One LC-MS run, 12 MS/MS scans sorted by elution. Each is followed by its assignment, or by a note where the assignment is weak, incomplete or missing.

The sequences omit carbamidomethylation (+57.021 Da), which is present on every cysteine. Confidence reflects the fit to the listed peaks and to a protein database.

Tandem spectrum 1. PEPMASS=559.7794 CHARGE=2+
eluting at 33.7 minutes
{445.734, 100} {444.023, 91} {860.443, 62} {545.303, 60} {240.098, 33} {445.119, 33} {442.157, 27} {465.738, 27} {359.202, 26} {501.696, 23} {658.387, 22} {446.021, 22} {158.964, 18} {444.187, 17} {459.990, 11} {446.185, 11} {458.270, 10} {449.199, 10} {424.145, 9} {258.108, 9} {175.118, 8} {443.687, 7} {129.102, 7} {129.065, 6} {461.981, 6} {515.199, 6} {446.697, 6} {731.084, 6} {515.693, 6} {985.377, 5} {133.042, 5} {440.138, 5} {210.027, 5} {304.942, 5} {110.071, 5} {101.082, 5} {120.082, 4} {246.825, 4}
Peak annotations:
175.118,y1+
359.202,y3+
458.270,y4+
545.303,y5+
658.387,y6+
860.443,y8+
258.108,b2+
240.098,b2-H2O+
442.157,b4-H2O+
Suggested sequence: EQSDISVSPR selected as M+1
Conf.: 99%
Formula: C45H76N14O19
Share of listed intensity explained: 36%
Protein: RCG21720, isoform CRA_b (rCG_21720, A6J132)
Location: 25-34

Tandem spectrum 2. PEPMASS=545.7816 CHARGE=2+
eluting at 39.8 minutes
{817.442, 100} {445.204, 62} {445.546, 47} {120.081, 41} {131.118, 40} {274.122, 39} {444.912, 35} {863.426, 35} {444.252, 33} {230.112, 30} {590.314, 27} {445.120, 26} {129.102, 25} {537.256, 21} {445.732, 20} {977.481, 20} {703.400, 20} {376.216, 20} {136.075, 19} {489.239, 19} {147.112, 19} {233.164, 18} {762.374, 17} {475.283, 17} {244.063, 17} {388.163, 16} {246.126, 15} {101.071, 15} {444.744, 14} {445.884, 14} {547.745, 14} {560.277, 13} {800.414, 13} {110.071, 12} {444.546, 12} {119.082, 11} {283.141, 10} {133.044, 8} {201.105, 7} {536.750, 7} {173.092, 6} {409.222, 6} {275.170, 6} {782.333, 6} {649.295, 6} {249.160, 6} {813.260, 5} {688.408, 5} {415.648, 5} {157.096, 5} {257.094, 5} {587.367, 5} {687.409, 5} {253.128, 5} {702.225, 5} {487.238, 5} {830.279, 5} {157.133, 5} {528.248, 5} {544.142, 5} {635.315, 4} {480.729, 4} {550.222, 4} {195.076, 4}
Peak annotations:
147.112,y1+
275.170,y2+
376.216,y3+
475.283,y4+
590.314,y5+
703.400,y6+
817.442,y7+
409.222,y7++
977.481,y8+
489.239,y8++
274.122,b2+
388.163,b3+
129.102,y1-H2O+
800.414,y7-NH3+
480.729,y8-NH3++
246.126,a2+
101.071,Imm-Q
133.044,Imm-C(cam)
Suggested sequence: LCNIDVTQK
Conf.: 99%
Formula: C45H79N13O16S
Share of listed intensity explained: 36%
Protein: V-type proton ATPase 116 kDa subunit a 1 (Atp6v0a1, P25286)
Location: 309-317

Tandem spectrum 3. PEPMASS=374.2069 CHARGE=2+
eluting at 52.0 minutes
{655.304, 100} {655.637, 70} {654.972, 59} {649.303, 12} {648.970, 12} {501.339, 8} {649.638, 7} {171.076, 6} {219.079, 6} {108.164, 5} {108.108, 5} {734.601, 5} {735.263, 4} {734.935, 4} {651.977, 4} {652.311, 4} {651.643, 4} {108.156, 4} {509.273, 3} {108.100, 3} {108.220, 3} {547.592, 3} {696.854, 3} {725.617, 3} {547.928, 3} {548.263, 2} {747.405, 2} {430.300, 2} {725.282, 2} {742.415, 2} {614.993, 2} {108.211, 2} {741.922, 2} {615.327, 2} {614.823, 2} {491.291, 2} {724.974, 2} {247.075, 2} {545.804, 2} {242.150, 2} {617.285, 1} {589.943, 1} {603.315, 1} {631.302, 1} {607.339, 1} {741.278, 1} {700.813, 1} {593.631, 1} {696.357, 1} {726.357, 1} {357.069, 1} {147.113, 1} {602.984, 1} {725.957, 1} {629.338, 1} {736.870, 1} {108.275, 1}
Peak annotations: no ion series assigned
Suggested sequence: unidentified

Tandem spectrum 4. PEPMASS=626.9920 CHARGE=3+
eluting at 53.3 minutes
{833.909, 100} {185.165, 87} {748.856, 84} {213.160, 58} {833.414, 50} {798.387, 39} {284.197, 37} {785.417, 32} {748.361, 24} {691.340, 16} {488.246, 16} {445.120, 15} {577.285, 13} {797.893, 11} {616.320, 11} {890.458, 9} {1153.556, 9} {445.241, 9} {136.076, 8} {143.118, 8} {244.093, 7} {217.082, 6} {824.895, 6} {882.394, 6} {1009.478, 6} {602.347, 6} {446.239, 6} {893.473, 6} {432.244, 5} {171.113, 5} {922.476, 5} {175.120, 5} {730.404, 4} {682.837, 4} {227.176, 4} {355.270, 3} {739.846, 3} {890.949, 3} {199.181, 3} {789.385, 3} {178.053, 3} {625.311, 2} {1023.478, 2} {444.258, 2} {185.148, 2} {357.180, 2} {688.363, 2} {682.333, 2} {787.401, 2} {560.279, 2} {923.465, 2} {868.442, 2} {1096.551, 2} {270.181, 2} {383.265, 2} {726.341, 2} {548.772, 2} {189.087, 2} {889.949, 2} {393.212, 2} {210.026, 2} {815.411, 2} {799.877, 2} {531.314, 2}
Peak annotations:
175.120,y1+
488.246,y4+
688.363,y6+
785.417,y7+
393.212,y7++
922.476,y8+
1096.551,y10+
548.772,y10++
1153.556,y11+
577.285,y11++
691.340,y13++
748.856,y14++
798.387,y15++
833.909,y16++
890.458,y17++
213.160,b2+
284.197,b3+
383.265,b4+
682.333,y13-H2O++
739.846,y14-H2O++
789.385,y15-H2O++
824.895,y16-H2O++
185.165,a2+
355.270,a4+
143.118,int AV-CO
171.113,int AV
189.087,int SE-CO
217.082,int SE
Suggested sequence: VIAVN[+0.9840]EVGSSHPSLPSER
Conf.: 95%
Formula: C80H131N23O29
Share of listed intensity explained: 72%
Protein: Neurofascin (Nfasc, P97685)
Location: 702-719

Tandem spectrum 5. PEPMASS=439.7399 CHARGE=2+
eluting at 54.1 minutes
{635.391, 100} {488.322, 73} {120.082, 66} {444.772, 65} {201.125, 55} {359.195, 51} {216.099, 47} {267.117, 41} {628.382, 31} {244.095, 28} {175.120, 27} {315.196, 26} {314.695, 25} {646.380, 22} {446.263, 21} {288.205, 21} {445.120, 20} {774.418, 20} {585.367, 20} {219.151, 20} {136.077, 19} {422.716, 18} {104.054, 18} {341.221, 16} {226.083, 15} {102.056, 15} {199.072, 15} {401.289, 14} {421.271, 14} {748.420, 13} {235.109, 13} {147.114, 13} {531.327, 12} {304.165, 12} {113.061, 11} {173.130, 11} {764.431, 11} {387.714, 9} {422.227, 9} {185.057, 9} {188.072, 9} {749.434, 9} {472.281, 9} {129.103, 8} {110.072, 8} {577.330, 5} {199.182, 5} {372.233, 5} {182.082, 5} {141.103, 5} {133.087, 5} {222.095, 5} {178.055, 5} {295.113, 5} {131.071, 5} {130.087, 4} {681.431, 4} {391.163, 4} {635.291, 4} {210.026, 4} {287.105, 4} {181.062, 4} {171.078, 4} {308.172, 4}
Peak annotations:
175.120,y1+
288.205,y2+
401.289,y3+
488.322,y4+
635.391,y5+
764.431,y6+
244.095,b2+
391.163,b3+
226.083,b2-H2O+
216.099,a2+
102.056,Imm-E
120.082,Imm-F
Suggested sequence: NEFSILR
Conf.: 99%
Formula: C39H63N11O12
Share of listed intensity explained: 36%
Protein: Renin receptor (Atp6ap2, Q6AXS4)
Location: 18-24

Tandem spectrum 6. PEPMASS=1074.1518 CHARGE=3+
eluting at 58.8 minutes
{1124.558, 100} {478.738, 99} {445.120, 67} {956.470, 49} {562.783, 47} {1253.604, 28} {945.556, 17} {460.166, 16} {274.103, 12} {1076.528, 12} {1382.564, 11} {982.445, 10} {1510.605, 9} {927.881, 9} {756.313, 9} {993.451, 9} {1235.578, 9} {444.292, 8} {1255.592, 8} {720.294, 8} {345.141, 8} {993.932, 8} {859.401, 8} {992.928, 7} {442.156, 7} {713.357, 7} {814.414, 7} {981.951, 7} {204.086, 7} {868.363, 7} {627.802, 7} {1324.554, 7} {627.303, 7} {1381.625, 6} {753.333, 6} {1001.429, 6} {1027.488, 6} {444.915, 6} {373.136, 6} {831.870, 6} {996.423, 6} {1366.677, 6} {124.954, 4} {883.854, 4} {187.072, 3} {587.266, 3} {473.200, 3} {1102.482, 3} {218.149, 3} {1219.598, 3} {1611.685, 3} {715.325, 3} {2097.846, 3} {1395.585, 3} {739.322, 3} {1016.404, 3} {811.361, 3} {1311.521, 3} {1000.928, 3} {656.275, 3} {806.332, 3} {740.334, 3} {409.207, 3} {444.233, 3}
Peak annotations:
218.149,y2+
859.401,y8+
956.470,y9+
478.738,y9++
1027.488,y10+
1124.558,y11+
562.783,y11++
1253.604,y12+
627.303,y12++
1366.677,y13+
187.072,b2+
373.136,b4+
460.166,b5+
753.333,b8+
868.363,b9+
996.423,b11+
1311.521,b14+
1382.564,b15+
1510.605,b17+
1611.685,b18+
1235.578,y12-H2O+
442.156,b5-H2O+
345.141,a4+
274.103,int GES
409.207,int PPVN[+0.9840]
627.802,y12++ isotope
Suggested sequence: GEGESPPVN[+0.9840]GADEAAGATGDAIEPAPPSQEAEAK
Conf.: 98%
Formula: C133H206N36O57
Share of listed intensity explained: 62%
Protein: MARCKS-related protein (Marcksl1, Q9EPH2)
Location: 44-77

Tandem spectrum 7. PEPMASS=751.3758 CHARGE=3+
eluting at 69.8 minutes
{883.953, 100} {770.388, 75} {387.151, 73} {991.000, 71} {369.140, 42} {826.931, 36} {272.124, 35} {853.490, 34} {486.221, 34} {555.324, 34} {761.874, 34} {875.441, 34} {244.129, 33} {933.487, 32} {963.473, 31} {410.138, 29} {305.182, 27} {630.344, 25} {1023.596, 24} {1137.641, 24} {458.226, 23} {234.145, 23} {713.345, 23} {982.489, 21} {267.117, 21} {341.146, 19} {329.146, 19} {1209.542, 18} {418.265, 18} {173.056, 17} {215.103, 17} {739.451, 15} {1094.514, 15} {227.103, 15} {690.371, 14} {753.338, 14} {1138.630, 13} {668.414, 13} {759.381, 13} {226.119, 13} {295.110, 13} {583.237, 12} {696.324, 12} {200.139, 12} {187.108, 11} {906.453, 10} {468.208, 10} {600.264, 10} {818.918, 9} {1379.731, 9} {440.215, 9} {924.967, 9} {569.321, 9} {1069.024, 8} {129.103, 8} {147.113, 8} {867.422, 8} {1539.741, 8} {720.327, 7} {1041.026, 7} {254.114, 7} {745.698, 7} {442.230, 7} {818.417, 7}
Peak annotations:
147.113,y1+
234.145,y2+
305.182,y3+
418.265,y4+
555.324,y5+
668.414,y6+
739.451,y7+
853.490,y8+
1023.596,y10+
1137.641,y11+
569.321,y11++
1379.731,y13+
690.371,y13++
770.388,y14++
826.931,y15++
883.953,y16++
933.487,y17++
991.000,y18++
173.056,b2+
272.124,b3+
387.151,b4+
486.221,b5+
600.264,b6+
713.345,b7+
129.103,y1-H2O+
761.874,y14-NH3++
818.417,y15-NH3++
875.441,y16-NH3++
924.967,y17-NH3++
982.489,y18-NH3++
254.114,b3-H2O+
369.140,b4-H2O+
468.208,b5-H2O+
583.237,b6-NH3+
696.324,b7-NH3+
244.129,a3+
458.226,a5+
745.698,parent-NH3+++
187.108,int VD-CO
215.103,int VD
329.146,int DVN
442.230,int DVNI
818.918,y15-NH3++ isotope
Suggested sequence: N[+0.9840]GVDVNICNQNGLNALHLASK
Conf.: 98%
Formula: C93H154N30O33S
Share of listed intensity explained: 78%

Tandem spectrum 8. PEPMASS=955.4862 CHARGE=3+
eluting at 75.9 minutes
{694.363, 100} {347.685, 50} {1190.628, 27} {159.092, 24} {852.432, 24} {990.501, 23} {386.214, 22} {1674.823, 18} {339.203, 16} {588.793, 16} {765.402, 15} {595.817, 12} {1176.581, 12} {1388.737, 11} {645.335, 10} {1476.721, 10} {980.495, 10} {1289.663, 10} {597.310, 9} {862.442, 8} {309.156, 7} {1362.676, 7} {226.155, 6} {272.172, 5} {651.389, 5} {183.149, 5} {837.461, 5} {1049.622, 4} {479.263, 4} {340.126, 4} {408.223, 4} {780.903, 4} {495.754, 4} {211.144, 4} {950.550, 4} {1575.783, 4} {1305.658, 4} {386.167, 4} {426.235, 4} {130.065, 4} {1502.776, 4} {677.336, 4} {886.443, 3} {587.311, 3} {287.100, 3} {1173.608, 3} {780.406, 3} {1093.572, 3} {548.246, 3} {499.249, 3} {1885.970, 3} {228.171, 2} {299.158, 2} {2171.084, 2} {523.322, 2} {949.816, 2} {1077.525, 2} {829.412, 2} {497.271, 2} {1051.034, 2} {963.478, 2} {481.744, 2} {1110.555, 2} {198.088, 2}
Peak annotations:
386.214,y3+
597.310,y5+
299.158,y5++
694.363,y6+
347.685,y6++
765.402,y7+
852.432,y8+
980.495,y9+
1093.572,y10+
1190.628,y11+
595.817,y11++
1305.658,y12+
1362.676,y13+
1476.721,y14+
1575.783,y15+
340.126,b4+
862.442,b9+
990.501,b10+
495.754,b10++
1176.581,b11+
588.793,b11++
1289.663,b12+
645.335,b12++
1388.737,b13+
1502.776,b14+
780.406,b15++
1674.823,b16+
886.443,b17++
2171.084,b21+
677.336,y6-NH3+
481.744,y9-H2O++
1173.608,y11-NH3+
548.246,b6-NH3+
1077.525,b21-NH3++
198.088,a3+
949.816,parent-NH3+++
183.149,int PL-CO
211.144,int PL
226.155,int PK
287.100,int NGD
309.156,int PPN
339.203,int PLQ
386.167,int VNGD
426.235,int PTVQ
497.271,int PLQSA
523.322,int PKPTV
159.092,Imm-W
780.903,b15++ isotope
Suggested sequence: AN[-17.0265]GNPKPTVQWLVNGDPLQSAPPNPNR
Conf.: 35%
Alternatives: ANGN[-17.0265]PKPTVQWLVNGDPLQSAPPNPNR (35%); none of these (30%)
Positional isomers that this scan does not fully resolve.

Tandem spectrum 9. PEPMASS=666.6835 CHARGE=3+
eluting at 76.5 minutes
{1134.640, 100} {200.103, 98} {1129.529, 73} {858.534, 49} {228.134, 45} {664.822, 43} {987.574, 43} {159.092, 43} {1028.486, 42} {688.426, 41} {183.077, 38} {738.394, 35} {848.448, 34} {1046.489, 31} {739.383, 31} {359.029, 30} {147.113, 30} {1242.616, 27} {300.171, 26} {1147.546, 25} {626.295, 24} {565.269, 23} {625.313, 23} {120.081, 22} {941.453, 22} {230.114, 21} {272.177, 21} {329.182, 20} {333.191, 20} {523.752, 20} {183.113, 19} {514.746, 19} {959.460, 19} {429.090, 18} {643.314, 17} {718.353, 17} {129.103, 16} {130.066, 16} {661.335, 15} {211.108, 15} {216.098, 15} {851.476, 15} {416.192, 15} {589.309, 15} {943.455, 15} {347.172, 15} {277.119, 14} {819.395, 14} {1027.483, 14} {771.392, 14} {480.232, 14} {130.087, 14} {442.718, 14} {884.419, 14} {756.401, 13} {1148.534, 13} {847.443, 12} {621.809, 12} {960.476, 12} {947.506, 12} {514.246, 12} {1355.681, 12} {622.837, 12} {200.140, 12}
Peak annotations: no ion series assigned
Suggested sequence: no peptide assigned

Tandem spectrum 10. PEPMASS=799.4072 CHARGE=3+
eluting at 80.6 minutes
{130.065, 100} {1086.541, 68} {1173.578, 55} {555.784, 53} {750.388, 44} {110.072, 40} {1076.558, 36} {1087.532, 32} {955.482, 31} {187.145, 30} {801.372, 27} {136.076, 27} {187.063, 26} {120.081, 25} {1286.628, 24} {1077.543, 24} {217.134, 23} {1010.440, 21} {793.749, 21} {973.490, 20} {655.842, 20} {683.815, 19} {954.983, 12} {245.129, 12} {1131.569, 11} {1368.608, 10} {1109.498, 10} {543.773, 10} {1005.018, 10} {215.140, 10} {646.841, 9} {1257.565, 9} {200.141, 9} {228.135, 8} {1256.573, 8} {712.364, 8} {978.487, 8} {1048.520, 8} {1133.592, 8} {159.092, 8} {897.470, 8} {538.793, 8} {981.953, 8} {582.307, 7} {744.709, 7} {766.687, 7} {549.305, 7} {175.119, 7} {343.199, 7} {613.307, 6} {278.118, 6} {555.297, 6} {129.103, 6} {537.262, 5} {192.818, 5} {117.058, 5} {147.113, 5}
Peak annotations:
175.119,y1+
613.307,y4+
1086.541,y8+
543.773,y8++
1173.578,y9+
712.364,y11++
897.470,y15++
954.983,y16++
1076.558,y19++
750.388,y20+++
245.129,b2+
973.490,b10+
555.784,b11++
655.842,b13++
955.482,b10-H2O+
646.841,b13-H2O++
217.134,a2+
110.072,Imm-H
120.081,Imm-F
136.076,Imm-Y
Suggested sequence: FPGSVN[+0.9840]SAVLHLSPYVNYQFR
Conf.: 90%
Formula: C112H162N28O31
Share of listed intensity explained: 49%
Protein: Neurofascin (Nfasc, P97685)
Location: 681-701

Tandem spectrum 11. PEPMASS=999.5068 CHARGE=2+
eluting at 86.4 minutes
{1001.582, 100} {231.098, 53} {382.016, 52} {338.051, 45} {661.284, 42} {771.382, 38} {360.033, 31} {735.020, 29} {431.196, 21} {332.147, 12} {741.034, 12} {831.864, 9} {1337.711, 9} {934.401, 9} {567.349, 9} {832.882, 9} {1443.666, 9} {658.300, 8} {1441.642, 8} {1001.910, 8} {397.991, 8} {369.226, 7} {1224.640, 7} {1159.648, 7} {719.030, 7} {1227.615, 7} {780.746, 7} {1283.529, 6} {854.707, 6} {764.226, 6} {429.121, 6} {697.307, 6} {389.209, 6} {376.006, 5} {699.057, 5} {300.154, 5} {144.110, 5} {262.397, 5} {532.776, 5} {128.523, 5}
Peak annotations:
231.098,y2+
332.147,y3+
661.284,y6+
1227.615,y12+
658.300,b7+
771.382,b8+
1224.640,b13+
1337.711,b14+
431.196,int PTMT
567.349,int PATALL
Suggested sequence: AMQAAGQIPATALLPTMTPD
Conf.: 85%
Alternatives: none of these (15%)
Formula: C86H144N22O28S2
Share of listed intensity explained: 32%
Protein: Splicing factor U2AF subunit (U2af2, F2Z3T9)
Location: 109-128

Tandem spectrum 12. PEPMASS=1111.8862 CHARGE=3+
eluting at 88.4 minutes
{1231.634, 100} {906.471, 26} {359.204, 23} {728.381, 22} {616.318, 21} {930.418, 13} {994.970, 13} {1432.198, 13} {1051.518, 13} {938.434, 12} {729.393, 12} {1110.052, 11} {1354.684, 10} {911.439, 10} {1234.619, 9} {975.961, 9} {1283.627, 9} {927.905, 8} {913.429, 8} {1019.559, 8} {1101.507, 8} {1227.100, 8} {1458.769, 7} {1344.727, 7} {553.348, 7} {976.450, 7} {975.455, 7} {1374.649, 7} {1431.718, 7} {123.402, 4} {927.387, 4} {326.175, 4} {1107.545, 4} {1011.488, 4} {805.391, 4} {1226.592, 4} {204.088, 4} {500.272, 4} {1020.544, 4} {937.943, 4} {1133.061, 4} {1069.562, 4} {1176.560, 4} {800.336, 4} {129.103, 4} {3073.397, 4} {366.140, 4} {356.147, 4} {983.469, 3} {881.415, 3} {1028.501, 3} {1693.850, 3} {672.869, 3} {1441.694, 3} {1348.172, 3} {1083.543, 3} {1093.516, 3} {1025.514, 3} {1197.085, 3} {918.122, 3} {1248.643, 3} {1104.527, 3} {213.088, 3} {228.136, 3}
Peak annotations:
359.204,y3+
906.471,y8+
1019.559,y9+
1231.634,y11+
616.318,y11++
1344.727,y12+
672.869,y12++
1458.769,y13+
1025.514,y18++
728.381,b6+
1283.627,b11+
937.943,b16++
994.970,b17++
1051.518,b18++
228.136,y4-NH3++
213.088,int PD
356.147,int PEE
500.272,int KEEI
Suggested sequence: VEKEEIPEESIEDIYANIPDLPSSYIPSR selected as M+1
Conf.: 90%
Formula: C148H230N34O53
Share of listed intensity explained: 50%
Protein: Palmdelphin (Palmd, Q4KM62)
Location: 126-154

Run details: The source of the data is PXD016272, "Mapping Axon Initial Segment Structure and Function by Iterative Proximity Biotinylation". Sample species: Rattus norvegicus. Experimental condition: strain: Sprague-Dawley; material: primary hippocampal neurons; extract: streptavidin pull-down of biotinylated proteins. Cleavage enzyme: trypsin. The fragmentation method was HCD.